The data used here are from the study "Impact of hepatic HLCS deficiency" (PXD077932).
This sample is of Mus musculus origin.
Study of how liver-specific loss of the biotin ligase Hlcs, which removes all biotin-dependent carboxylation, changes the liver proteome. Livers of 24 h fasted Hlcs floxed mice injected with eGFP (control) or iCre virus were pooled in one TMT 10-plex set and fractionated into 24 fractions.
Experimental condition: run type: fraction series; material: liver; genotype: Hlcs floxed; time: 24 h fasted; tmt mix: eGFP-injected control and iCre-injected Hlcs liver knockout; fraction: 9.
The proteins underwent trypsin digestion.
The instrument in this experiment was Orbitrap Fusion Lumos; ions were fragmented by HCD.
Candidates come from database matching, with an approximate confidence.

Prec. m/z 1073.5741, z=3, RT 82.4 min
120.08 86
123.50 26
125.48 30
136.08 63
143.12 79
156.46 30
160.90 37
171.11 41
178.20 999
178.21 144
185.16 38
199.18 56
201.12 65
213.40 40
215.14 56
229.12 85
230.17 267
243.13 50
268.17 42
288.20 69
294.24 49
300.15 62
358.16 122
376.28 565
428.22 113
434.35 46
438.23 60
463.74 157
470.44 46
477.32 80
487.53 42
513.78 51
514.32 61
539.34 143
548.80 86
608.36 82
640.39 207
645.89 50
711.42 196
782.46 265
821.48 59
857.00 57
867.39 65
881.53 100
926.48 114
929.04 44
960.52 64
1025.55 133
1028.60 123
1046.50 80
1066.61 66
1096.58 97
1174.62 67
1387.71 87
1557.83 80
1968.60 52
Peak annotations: 120.08 imm. F, 136.08 imm. Y, 201.12 a2, 229.12 b2, 230.17 tag ion, 300.15 internal ELG, 358.16 b3, 376.28 y1, 539.34 y2, 640.39 y3, 711.42 y4, 782.46 y5, 881.53 y6, 1028.60 y7
Sequence: LDELGGVYLQFEEGLELTALFVAATYK[TMT6plex] (high)
PTMs: a TMT 6/10/11-plex tag on K27
Mass error: +0.1 ppm
Share of listed intensity explained: 39%
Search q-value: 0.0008
From protein: Dolichyl-diphosphooligosaccharide--protein glycosyltransferase subunit 2 (Rpn2, Q9DBG6)
Taxon: Mus musculus
Measured neutral mass: 3217.700 Da